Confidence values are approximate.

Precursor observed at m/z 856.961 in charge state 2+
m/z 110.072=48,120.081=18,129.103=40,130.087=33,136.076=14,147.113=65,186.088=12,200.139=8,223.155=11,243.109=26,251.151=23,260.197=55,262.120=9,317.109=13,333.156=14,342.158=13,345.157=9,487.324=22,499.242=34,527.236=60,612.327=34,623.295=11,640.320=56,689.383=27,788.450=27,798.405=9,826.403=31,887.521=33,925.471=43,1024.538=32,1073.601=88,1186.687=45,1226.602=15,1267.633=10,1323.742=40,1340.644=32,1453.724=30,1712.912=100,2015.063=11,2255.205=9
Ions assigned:
y(1): 147.113
y(2): 260.197
y(4): 487.324
y(6): 689.383
y(7): 788.450
y(8): 887.521
y(9): 1073.601
y(10): 1186.687
y(11): 1323.742
b(2): 186.088
b(3): 243.109
b(5): 527.236
b(6): 640.320
b(7): 826.403
b(8): 925.471
b(9): 1024.538
b(11): 1226.602
b(12): 1340.644
b(13): 1453.724
y(1)-H2O: 129.103
y(1)-NH3: 130.087
b(6)-NH3: 623.295
a(5): 499.242
a(6): 612.327
a(7): 798.405
precursor: 1712.912
HL-CO internal: 223.155
HL internal: 251.151
SDN internal: 317.109
GFH internal: 342.158
H immonium: 110.072
F immonium: 120.081
Peptide candidates:
  ANGFHLWVVSDNLLK	secure
Elemental formula: C80H121N21O21 | Theoretical neutral mass: 1711.9046 Da | Share of listed intensity explained: 93% | Backbone bonds with an ion: 12 of 14 | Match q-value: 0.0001 | From protein: Aspartate-semialdehyde dehydrogenase (asd, Q04797) | Location: 313-327 | Protein's organism: Bacillus subtilis | Order not shown by the fragments: A1-N2, S10-D11

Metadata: Organism(s): Bacillus subtilis subsp. subtilis str. 168. Recorded for this sample: strain: 168. Protein cleavage by trypsin. Instrument: Q Exactive.